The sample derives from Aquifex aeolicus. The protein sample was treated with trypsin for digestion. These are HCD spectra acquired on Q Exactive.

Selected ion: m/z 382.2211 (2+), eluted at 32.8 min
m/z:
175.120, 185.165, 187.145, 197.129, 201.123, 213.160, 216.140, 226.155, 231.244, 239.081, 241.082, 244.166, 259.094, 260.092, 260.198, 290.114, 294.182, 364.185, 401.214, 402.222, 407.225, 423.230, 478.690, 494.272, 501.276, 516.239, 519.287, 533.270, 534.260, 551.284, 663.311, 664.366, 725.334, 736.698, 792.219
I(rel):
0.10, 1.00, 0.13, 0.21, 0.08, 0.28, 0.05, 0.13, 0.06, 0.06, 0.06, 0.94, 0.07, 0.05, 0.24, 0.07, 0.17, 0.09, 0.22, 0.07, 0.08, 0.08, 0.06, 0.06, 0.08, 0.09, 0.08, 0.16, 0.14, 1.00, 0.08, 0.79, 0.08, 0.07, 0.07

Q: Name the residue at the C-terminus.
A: K, lysine.

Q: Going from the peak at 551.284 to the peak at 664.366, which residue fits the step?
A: They sit 113.082 apart, and that matches leucine or isoleucine (L/I) (residue mass 113.084).

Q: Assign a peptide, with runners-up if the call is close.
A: VLGSYPK
Conf.: very likely, 95%

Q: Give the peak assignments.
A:
mz,ion
185.165,a2+
551.284,y5+
244.166,y2+
664.366,y6+
213.160,b2+
533.270,y5-H2O+
534.260,y5-NH3+
226.155,y2-H2O+
407.225,y3+

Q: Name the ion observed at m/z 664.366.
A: You are looking at y6+ at m/z 664.366, which corresponds to the last 6 residues (LGSYPK), charge 1+.

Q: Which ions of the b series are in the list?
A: b2.